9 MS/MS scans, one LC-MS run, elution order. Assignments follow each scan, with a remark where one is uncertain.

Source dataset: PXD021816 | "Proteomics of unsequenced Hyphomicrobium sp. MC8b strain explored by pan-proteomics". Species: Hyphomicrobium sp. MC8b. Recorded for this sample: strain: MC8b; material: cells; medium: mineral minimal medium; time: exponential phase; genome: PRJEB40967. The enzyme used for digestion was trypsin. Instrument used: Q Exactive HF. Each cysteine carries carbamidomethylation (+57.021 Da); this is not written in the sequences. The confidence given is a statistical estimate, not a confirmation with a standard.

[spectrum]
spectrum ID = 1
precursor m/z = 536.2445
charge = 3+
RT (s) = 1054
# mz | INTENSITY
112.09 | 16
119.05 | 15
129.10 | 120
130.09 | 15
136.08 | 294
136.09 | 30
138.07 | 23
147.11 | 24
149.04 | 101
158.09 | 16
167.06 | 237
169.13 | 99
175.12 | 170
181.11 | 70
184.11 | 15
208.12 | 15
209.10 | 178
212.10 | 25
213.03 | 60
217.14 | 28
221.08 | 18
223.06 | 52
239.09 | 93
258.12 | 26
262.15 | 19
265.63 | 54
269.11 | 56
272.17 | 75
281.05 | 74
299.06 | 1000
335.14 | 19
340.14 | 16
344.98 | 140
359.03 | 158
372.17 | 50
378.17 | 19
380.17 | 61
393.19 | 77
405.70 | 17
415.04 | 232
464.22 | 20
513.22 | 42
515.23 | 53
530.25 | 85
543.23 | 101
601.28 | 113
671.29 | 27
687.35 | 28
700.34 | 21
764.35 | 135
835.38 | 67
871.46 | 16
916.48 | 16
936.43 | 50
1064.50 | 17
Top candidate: unknown
Neutral mass: 1605.712 Da

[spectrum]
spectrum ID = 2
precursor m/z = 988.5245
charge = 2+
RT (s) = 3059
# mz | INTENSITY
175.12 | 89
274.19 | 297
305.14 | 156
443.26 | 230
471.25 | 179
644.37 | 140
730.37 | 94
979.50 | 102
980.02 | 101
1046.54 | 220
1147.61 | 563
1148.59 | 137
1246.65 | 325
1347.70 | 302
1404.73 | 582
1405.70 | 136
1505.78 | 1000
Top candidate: no reliable match
Neutral mass: 1975.034 Da

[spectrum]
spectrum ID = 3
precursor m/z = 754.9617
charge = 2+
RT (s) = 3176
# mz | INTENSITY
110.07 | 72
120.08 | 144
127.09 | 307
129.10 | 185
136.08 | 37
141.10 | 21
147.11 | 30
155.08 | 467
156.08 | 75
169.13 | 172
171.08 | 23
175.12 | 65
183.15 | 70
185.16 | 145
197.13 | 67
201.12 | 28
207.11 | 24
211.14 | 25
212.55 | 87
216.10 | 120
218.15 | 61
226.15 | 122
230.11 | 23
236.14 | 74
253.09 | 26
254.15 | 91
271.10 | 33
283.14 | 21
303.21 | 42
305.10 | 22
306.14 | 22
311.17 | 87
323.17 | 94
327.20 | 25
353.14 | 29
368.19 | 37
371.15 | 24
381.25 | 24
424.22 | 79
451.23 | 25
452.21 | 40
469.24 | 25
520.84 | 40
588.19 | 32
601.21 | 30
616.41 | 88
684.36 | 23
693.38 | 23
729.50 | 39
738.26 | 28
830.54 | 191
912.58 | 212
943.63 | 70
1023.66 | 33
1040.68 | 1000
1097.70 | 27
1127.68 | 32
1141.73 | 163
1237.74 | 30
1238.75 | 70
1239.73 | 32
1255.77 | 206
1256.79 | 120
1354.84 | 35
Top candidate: GPVNTPITLTVVR(me)K (35%)
Neutral mass: 1507.909 Da
Assignments: 127.09 -> a(2), 129.10 -> y(1)-H2O, 147.11 -> y(1), 155.08 -> b(2), 169.13 -> int. PV-CO, 183.15 -> int. PI-CO, 197.13 -> int. PV, 201.12 -> int. TV, 211.14 -> int. PI, 216.10 -> int. NT, 226.15 -> a(3), 236.14 -> b(3)-H2O, 254.15 -> b(3), 311.17 -> int. PVN, 368.19 -> b(4), 451.23 -> b(5)-H2O, 452.21 -> b(5)-NH3, 469.24 -> b(5), 520.84 -> y(9) 2+, 616.41 -> y(5), 729.50 -> y(6), 830.54 -> y(7), 943.63 -> y(8), 1023.66 -> y(9)-NH3, 1040.68 -> y(9), 1141.73 -> y(10), 1238.75 -> y(11)-NH3, 1255.77 -> y(11), 1354.84 -> y(12)

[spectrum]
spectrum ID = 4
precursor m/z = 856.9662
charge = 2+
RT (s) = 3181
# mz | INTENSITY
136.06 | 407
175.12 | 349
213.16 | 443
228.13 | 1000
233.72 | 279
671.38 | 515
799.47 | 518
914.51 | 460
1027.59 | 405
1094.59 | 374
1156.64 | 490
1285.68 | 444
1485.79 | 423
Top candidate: VQSIEELDKAAAAVP(ox)R (70%)
Neutral mass: 1711.918 Da
Assignments: 175.12 -> y(1), 228.13 -> b(2), 671.38 -> y(7), 799.47 -> y(8), 914.51 -> y(9), 1027.59 -> y(10), 1156.64 -> y(11), 1285.68 -> y(12), 1485.79 -> y(14)

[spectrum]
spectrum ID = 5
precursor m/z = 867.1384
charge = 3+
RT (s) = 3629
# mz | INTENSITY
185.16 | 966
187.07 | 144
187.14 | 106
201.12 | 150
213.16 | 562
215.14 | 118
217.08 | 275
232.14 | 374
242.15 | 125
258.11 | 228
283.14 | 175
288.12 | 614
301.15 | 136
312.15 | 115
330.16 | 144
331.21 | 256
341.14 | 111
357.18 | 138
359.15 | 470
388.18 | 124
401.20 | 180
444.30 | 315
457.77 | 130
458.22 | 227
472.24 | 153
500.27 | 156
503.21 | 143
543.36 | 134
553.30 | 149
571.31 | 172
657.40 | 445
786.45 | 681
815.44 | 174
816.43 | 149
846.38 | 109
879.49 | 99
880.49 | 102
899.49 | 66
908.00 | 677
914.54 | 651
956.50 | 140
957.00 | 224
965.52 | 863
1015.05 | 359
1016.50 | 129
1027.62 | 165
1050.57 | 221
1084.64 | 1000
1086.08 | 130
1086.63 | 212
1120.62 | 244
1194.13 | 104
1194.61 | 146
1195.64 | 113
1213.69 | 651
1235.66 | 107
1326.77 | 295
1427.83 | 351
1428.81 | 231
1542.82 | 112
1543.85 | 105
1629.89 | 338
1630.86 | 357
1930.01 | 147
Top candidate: VLTDAAVN(deam)GKSDTLEGLKENVIVGR (99%)
Modifications: deamidation on N8
Neutral mass: 2598.393 Da
Assignments: 185.16 -> a(2), 187.07 -> int. DA, 187.14 -> int. LT-CO, 213.16 -> b(2), 215.14 -> int. LT, 217.08 -> int. TD, 232.14 -> y(2), 242.15 -> int. AAV, 258.11 -> int. DAA, 288.12 -> int. TDA, 301.15 -> int. N(deam)GK, 312.15 -> int. LTD-H2O, 330.16 -> int. LTD, 331.21 -> y(3), 357.18 -> int. DAAV, 359.15 -> int. TDAA, 388.18 -> int. N(deam)GKS, 401.20 -> int. LTDA, 444.30 -> y(4), 457.77 -> y(8) 2+, 500.27 -> b(5), 543.36 -> y(5), 553.30 -> b(6)-H2O, 571.31 -> b(6), 657.40 -> y(6), 786.45 -> y(7), 815.44 -> y(15) 2+, 879.49 -> y(16) 2+, 899.49 -> y(17)-NH3 2+, 908.00 -> y(17) 2+, 914.54 -> y(8), 956.50 -> y(18)-H2O 2+, 957.00 -> y(18)-NH3 2+, 965.52 -> y(18) 2+, 1015.05 -> y(19) 2+, 1027.62 -> y(9), 1050.57 -> y(20) 2+, 1084.64 -> y(10), 1086.08 -> y(21) 2+, 1194.13 -> y(23) 2+, 1213.69 -> y(11), 1326.77 -> y(12), 1427.83 -> y(13), 1542.82 -> y(14), 1629.89 -> y(15), 1930.01 -> y(18)

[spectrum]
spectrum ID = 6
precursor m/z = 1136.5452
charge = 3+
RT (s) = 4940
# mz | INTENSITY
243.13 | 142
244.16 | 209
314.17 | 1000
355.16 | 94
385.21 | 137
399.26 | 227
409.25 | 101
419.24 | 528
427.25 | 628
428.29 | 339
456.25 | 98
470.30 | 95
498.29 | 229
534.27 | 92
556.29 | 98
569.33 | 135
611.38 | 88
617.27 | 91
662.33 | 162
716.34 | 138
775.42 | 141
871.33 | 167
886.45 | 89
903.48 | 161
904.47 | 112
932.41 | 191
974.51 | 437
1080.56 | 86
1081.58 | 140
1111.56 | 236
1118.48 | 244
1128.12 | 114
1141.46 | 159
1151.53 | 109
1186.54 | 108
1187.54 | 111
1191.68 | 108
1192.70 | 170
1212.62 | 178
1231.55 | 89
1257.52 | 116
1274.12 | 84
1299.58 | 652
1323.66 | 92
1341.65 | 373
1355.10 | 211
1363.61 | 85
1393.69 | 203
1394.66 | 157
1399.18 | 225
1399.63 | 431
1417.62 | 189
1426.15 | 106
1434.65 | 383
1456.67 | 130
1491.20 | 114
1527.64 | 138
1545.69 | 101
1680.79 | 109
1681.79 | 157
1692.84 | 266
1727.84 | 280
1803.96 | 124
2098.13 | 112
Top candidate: LGELIAVQPDAMTFGDTGLDETHAQIQDLMR plus a sodium ion in place of a proton (+21.982 Da), site not determined (40%)
Neutral mass: 3406.614 Da
Assignments: 419.24 -> y(3), 427.25 -> int. ELIA, 534.27 -> y(4), 556.29 -> y(9) 2+, 662.33 -> y(5), 775.42 -> y(6), 886.45 -> y(7)-NH3, 903.48 -> y(7), 974.51 -> y(8), 1186.54 -> y(21) 2+, 1212.62 -> y(10), 1323.66 -> y(11)-H2O, 1341.65 -> y(11), 1680.79 -> b(16), 1681.79 -> b(16) isotope, 1727.84 -> y(15)

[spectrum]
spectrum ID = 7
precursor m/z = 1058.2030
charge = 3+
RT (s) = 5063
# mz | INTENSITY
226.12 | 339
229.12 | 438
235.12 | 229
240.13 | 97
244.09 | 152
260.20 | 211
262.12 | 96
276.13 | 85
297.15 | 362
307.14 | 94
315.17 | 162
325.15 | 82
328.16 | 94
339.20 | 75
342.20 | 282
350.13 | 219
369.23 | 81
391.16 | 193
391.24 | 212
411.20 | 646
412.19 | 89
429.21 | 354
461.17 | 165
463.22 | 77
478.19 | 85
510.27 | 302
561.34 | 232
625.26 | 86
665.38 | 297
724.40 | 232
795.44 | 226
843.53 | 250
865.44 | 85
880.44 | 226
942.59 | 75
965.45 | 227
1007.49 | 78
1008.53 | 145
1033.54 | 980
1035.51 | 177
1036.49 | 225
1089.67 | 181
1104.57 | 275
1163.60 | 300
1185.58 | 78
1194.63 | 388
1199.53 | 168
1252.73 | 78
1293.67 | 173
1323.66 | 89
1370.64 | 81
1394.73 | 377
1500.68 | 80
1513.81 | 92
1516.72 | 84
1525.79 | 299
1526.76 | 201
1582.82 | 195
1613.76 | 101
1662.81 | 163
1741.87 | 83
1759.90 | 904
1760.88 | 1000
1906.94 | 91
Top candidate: NVNTVFQDYALFPHMTVGENVAYGLMIK at M+1 (90%)
Modifications: none
Neutral mass: 3171.587 Da (M+1 peak)
Assignments: 260.20 -> y(2), 297.15 -> int. VNT-H2O, 315.17 -> int. VNT, 328.16 -> b(3), 350.13 -> int. DYA, 391.16 -> int. FQD, 391.24 -> y(3), 411.20 -> b(4)-H2O, 429.21 -> b(4), 463.22 -> int. DYAL, 478.19 -> int. QDYA, 510.27 -> b(5)-H2O, 561.34 -> y(5), 724.40 -> y(6), 795.44 -> y(7), 880.44 -> y(16) 2+, 1194.63 -> y(11), 1293.67 -> y(12), 1394.73 -> y(13), 1525.79 -> y(14), 1662.81 -> y(15), 1741.87 -> y(16)-H2O, 1759.90 -> y(16), 1906.94 -> y(17)

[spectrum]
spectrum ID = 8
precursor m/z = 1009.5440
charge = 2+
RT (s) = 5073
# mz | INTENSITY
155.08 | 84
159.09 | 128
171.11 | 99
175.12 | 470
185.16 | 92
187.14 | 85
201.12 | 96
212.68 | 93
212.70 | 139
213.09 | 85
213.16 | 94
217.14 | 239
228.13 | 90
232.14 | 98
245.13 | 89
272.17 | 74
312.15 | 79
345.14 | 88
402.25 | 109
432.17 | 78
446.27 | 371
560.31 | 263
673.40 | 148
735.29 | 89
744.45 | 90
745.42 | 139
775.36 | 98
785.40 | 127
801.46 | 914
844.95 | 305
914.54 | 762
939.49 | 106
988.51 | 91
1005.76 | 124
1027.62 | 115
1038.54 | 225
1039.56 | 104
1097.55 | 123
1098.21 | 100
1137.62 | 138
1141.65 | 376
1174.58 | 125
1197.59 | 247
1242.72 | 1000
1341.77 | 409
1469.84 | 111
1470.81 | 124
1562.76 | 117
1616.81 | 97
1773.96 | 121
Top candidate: MLSSEQVTNIIGALGTGIGR at M+1 (99%)
Modifications: none
Neutral mass: 2017.073 Da (M+1 peak)
Assignments: 171.11 -> int. IG, 175.12 -> y(1), 201.12 -> int. LS, 217.14 -> a(2), 228.13 -> int. QV, 232.14 -> y(2), 245.13 -> b(2), 402.25 -> y(4), 432.17 -> int. SSEQ, 560.31 -> y(6), 673.40 -> y(7), 744.45 -> y(8), 775.36 -> b(7), 801.46 -> y(9), 914.54 -> y(10), 1027.62 -> y(11), 1141.65 -> y(12), 1242.72 -> y(13), 1341.77 -> y(14), 1469.84 -> y(15)

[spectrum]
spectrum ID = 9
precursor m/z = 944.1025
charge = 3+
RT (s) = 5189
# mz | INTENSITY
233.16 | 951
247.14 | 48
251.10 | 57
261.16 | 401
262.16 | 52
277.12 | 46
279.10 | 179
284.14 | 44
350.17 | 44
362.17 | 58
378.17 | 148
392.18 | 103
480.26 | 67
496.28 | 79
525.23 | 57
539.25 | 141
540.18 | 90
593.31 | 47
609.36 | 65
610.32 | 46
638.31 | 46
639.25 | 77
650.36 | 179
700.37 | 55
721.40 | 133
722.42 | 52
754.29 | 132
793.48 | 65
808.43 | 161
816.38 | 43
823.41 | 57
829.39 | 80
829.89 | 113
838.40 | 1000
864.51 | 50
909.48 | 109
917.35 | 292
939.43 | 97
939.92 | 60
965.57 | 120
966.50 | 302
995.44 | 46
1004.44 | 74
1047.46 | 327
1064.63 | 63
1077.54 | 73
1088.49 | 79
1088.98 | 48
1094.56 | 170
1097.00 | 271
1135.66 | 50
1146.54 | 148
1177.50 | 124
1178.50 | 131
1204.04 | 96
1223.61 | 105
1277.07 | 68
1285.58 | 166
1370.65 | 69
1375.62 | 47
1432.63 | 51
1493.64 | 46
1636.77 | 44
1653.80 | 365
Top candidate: FIYDVVSESDPWFEQGTSASLFAGR, carrying a sodium ion in place of a proton (+21.982 Da) at an undetermined site (90%)
Neutral mass: 2829.286 Da
Assignments: 233.16 -> a(2), 251.10 -> int. YD-CO, 261.16 -> b(2), 277.12 -> int. FE, 279.10 -> int. YD, 284.14 -> int. PW, 378.17 -> int. YDV, 392.18 -> int. IYD, 539.25 -> b(4), 610.32 -> a(5), 638.31 -> b(5), 650.36 -> y(6), 721.40 -> y(7), 808.43 -> y(8), 909.48 -> y(9), 939.43 -> y(17) 2+, 966.50 -> y(10), 995.44 -> y(18)-NH3 2+, 1047.46 -> y(19) 2+, 1077.54 -> y(11)-NH3, 1088.49 -> y(20)-NH3 2+, 1094.56 -> y(11), 1097.00 -> y(20) 2+, 1146.54 -> y(21) 2+, 1177.50 -> b(10), 1178.50 -> b(10) isotope, 1204.04 -> y(22) 2+, 1223.61 -> y(12), 1277.07 -> y(23)-NH3 2+, 1285.58 -> y(23) 2+, 1370.65 -> y(13), 1636.77 -> y(15)-NH3, 1653.80 -> y(15)